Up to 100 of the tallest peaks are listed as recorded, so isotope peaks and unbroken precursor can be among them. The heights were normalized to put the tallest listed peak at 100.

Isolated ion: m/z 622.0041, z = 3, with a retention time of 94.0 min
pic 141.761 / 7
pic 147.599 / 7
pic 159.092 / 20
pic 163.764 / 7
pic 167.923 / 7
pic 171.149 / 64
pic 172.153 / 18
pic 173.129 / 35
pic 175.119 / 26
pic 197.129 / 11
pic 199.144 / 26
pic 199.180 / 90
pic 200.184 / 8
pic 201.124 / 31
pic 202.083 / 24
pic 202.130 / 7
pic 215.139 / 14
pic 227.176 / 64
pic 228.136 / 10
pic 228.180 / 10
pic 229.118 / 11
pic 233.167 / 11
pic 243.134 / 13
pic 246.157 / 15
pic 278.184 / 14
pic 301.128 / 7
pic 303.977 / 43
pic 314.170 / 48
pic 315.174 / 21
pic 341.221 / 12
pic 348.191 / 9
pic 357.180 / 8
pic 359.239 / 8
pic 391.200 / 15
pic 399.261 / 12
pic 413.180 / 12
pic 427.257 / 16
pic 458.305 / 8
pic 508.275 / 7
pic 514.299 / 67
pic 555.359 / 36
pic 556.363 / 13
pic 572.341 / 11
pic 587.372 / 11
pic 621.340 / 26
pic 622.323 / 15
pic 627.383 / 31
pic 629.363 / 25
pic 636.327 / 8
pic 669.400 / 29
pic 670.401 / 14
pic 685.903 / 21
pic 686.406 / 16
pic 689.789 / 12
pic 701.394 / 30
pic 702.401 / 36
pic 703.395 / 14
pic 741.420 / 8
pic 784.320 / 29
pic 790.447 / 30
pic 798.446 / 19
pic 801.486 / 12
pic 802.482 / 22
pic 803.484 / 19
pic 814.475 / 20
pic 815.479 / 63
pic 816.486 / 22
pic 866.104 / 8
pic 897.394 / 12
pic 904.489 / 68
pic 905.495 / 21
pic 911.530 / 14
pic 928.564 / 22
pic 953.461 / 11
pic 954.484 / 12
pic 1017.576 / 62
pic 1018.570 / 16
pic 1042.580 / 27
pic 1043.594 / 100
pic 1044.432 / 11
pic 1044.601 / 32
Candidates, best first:
1. ILANEPWELENPVLAR (very strong, 99%)
Elemental formula: C85H134N22O25; Precursor mass error: +0.8 ppm; Share of listed intensity explained: 22%; Bond coverage: 9 of 15; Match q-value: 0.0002; Neutral mass: 1862.990 Da; Order not shown by the fragments: A3-E8
Annotation: 159.092 [immonium W]; 175.119 [y1+]; 199.180 [a2+]; 200.184 [a2+ 13C]; 227.176 [b2+]; 228.180 [b2+ 13C]; 246.157 [y2+]; 278.184 [y5++]; 359.239 [y3+]; 413.180 [int EPW]; 458.305 [y4+]; 555.359 [y5+]; 556.363 [y5+ 13C]; 669.400 [y6+]; 670.401 [y6+ 13C]; 798.446 [y7+]; 911.530 [y8+]; 953.461 [b8+]
Looks chimeric with: VVDIIDQLVAR, charge 2, m/z 620.87; its peaks: 199.144 [b2+]; 314.170 [b3+]; 427.257 [b4+]; 701.394 [y6+]; 814.475 [y7+]

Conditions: Source species: Bos taurus. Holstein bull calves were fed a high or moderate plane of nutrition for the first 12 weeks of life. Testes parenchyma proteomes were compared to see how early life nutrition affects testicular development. Testis tissue homogenized, digested with PreOmics iST kit; label-free DDA on Q Exactive HF-X with M-Class UPLC, C18 column, 85 min gradient. Protein digestion was performed with trypsin. The fragmentation method was HCD.